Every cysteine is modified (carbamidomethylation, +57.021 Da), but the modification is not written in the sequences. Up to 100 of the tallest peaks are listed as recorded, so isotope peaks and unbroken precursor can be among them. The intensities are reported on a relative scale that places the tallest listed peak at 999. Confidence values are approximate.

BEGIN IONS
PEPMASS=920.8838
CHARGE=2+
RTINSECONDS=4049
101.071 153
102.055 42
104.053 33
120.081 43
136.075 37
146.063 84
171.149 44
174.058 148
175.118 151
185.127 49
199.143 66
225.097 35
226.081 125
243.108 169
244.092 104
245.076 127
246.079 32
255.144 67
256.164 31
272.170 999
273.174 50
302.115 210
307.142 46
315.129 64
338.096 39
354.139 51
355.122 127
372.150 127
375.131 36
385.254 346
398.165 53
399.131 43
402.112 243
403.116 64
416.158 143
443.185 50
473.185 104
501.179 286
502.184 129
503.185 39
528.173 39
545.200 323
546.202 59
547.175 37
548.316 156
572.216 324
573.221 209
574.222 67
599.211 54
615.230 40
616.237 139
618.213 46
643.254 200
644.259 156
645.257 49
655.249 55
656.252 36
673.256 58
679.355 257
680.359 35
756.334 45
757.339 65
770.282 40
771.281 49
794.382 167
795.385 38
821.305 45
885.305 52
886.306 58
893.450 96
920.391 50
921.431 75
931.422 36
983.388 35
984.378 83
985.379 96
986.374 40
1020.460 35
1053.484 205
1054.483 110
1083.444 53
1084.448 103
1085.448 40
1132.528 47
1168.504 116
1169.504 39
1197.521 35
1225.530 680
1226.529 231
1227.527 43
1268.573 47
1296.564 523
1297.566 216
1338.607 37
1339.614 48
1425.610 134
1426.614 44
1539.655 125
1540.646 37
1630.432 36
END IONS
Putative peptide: (+42.01)-MQNEAGDCVDMYIPR (confidence 0.99)
Modifications: acetylation on the N-terminus | Mass error: -3.2 ppm | Matched intensity: 65% | Bond coverage: 14 of 14 | Measured neutral mass: 1839.753 Da
Annotation: 101.07 immonium Q, 102.06 immonium E, 104.05 immonium M, 136.08 immonium Y, 146.06 a1, 174.06 b1, 175.12 y1, 226.08 int(NE-H2O), 243.11 int(QN), 244.09 int(NE), 255.14 y2-NH3, 272.17 y2, 273.17 y2 iso1, 302.12 b2, 315.13 int(NEA), 354.14 int(QNE-H2O), 372.15 int(QNE), 375.13 int(DCV), 385.25 y3, 399.13 b3-NH3, 416.16 b3, 443.19 int(QNEA), 528.17 b4-NH3, 545.20 b4, 546.20 b4 iso1, 548.32 y4, 599.21 b5-NH3, 616.24 b5, 655.25 b6-H2O, 656.25 b6-H2O iso1, 673.26 b6, 679.36 y5, 680.36 y5 iso1, 794.38 y6, 795.39 y6 iso1, 893.45 y7, 1053.48 y8, 1054.48 y8 iso1, 1168.50 y9, 1169.50 y9 iso1, 1225.53 y10, 1226.53 y10 iso1, 1227.53 y10 iso2, 1296.56 y11, 1297.57 y11 iso1, 1425.61 y12, 1426.61 y12 iso1, 1539.66 y13, 1540.65 y13 iso1

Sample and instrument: The origin of the sample is Actinia fragacea. Recorded for this sample: extract: SDT buffer protein extract, trypsin digest. Protein cleavage by trypsin. Instrument used: Q Exactive HF.